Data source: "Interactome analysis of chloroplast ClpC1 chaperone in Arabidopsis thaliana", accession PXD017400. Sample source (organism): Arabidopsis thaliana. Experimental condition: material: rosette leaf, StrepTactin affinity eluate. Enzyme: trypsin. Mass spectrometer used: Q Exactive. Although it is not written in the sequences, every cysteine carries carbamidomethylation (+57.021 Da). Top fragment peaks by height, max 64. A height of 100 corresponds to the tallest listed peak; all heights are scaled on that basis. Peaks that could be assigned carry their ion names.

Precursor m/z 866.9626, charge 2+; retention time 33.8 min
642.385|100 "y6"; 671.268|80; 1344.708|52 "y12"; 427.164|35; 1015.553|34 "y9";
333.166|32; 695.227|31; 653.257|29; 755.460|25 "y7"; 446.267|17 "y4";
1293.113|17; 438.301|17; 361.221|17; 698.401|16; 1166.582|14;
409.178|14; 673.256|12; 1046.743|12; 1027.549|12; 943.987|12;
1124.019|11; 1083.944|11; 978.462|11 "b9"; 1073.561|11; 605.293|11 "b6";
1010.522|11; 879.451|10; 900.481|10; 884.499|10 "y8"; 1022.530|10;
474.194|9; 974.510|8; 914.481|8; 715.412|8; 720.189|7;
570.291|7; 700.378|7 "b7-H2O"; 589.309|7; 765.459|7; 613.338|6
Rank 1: FAGLSEIMEIPVLKGE
Reliability: 0.90
Next best: none
Theoretical neutral mass: 1731.9117 Da
Share of listed intensity explained: 35%
Observed mass: 1731.911 Da
Peptide ends: one end was not made by the enzyme
Residues the ladder does not order: F1-L4, S5-E6, P11-V12, L13-E16